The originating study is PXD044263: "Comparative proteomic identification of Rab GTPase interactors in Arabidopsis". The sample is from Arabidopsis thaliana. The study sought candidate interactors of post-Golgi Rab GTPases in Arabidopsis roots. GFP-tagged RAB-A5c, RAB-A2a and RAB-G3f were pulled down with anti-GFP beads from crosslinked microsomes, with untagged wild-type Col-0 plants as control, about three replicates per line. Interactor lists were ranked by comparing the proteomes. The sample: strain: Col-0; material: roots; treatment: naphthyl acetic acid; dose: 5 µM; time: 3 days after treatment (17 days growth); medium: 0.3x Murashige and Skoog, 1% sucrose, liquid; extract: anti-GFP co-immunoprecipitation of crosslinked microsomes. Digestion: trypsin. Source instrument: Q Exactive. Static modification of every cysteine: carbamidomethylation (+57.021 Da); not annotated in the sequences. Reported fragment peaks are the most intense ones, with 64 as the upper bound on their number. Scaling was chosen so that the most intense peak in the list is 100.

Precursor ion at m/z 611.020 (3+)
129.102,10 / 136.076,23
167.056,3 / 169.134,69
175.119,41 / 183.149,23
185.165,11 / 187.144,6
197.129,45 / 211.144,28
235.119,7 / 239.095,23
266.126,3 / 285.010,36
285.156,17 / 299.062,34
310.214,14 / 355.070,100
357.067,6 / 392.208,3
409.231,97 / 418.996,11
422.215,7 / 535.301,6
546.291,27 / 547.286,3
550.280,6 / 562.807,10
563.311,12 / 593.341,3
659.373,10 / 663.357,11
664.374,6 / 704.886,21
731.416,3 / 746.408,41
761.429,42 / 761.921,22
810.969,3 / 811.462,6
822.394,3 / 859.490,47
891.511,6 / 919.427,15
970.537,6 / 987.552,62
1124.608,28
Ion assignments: y3 409.231; PV-CO internal 169.134; y8 987.552; y7 859.490; PV internal 197.129; y13++ 761.429; y1 175.119; y6 746.408; b2 211.144; y9 1124.608; y4 546.291; a2 183.149; y12++ 704.886; IGN internal 285.156; b3 310.214; y9++ iso1 563.311; y9++ 562.807; y5 659.373; HP internal 235.119; GNLH internal 422.215; y3-NH3 392.208; HQ internal 266.126
Plausible peptides:
  LPVIGNLHQLSLHPHR [0.95]
Mods: none
Backbone bonds with an ion: 11 of 15
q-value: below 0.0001
Neutral mass: 1830.038 Da
Residues whose order the peaks leave open: L1-P2, G5-L7, P14-H15